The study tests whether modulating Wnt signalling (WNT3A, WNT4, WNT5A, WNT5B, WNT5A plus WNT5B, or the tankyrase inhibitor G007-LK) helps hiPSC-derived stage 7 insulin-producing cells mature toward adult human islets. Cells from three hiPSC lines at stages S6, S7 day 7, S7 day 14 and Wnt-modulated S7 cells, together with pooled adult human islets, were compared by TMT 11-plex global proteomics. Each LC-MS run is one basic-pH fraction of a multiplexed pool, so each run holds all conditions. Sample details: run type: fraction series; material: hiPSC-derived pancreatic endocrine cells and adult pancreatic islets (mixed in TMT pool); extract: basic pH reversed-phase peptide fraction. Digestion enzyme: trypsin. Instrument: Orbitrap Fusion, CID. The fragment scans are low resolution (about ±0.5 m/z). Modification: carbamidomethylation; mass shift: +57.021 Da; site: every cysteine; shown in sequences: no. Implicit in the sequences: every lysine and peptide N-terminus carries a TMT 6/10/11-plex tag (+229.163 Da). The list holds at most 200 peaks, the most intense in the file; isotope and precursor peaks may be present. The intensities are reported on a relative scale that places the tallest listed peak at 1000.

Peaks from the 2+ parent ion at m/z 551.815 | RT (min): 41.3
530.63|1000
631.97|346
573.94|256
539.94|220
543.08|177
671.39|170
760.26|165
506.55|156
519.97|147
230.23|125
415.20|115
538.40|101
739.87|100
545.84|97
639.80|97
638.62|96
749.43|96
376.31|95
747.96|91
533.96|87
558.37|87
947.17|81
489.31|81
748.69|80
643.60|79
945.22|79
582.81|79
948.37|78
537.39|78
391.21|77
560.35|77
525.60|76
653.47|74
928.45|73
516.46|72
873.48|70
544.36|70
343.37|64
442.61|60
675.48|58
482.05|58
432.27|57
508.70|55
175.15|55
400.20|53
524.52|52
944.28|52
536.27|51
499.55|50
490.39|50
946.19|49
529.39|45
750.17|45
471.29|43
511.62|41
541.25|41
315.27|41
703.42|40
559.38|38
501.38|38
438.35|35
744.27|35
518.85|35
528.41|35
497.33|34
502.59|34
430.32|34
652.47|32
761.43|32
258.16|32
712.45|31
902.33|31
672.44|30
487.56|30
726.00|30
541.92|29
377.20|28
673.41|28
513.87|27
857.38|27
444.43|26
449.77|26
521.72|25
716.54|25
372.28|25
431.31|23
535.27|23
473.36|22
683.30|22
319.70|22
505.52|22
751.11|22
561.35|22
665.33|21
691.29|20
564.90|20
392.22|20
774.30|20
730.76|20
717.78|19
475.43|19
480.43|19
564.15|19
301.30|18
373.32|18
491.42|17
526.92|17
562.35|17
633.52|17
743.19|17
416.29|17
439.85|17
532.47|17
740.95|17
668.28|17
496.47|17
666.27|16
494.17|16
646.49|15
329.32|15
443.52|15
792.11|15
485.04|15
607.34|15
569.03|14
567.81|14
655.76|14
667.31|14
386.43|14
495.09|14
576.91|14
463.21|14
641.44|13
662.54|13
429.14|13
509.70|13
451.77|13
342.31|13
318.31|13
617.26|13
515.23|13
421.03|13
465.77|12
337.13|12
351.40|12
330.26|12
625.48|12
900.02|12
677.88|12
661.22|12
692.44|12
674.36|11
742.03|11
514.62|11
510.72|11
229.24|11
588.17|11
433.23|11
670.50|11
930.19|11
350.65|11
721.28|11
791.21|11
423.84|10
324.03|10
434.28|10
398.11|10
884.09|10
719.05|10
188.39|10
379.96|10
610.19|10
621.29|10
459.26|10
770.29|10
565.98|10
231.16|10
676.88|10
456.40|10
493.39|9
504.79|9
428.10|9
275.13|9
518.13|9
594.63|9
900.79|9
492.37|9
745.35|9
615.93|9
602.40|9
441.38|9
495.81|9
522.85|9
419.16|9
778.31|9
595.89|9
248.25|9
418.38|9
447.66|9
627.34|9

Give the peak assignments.
175.15 is y1+ +R; 432.27 is y3+ +PC; 631.97 is y5+ +SI; 760.26 is y7+ +GA; 400.20 is b2+ +LG; 471.29 is b3+ +A; 558.37 is b4+ +S; 671.39 is b5+ +I; 928.45 is b7+ +PC; 415.20 is y3-NH3+; 315.27 is a1+; 543.08 is prec-H2O++; 416.29 is y3-NH3+ 13C; 433.23 is y3+ 13C; 559.38 is b4+ 13C; 672.44 is b5+ 13C; 761.43 is y7+ 13C

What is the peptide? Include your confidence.
1) LGASIPCR [very likely, 95%]

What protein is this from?
Histone-lysine N-methyltransferase 2D (KMT2D, O14686), residues 178 to 185.